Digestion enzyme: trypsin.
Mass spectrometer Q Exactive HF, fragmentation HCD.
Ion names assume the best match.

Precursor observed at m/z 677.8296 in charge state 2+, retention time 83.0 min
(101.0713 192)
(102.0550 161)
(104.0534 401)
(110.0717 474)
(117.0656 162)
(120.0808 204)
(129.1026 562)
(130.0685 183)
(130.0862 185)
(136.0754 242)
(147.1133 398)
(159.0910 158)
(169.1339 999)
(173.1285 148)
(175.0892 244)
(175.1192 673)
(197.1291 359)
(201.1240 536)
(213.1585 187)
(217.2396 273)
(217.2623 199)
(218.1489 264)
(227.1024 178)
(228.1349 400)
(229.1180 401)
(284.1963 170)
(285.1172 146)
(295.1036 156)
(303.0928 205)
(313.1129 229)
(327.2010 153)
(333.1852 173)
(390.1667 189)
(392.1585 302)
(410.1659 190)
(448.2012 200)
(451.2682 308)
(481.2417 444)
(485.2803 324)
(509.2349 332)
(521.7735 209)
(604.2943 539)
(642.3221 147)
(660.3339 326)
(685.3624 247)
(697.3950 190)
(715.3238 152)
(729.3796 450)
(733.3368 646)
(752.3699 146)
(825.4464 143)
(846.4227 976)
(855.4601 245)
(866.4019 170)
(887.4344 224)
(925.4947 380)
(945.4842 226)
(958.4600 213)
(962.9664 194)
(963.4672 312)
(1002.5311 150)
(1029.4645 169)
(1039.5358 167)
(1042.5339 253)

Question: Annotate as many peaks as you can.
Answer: 147.11 is y1 +K, 218.15 is y2 +A, 448.20 is y4 +DD, 604.29 is y6 +GV, 733.34 is y7 +E, 846.42 is y8 +I, 945.48 is y9 +V, 1042.53 is y10 +P, 521.77 is y10++, 313.11 is b4, 410.17 is b5 +P, 509.23 is b6 +V, 129.10 is y1-H2O, 130.09 is y1-NH3, 201.12 is y2-NH3, 715.32 is y7-H2O, 295.10 is b4-H2O, 392.16 is b5-H2O, 285.12 is a4, 481.24 is a6, 101.07 is Imm-Q, 102.06 is Imm-E

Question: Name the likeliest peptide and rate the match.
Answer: [Gln->pyro-Glu]-QGGSPVIEGVDDAK
P(correct): 0.99
Close rivals: -

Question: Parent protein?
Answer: Unconventional myosin-Va (MYO5A, Q9Y4I1), residues 290 to 303.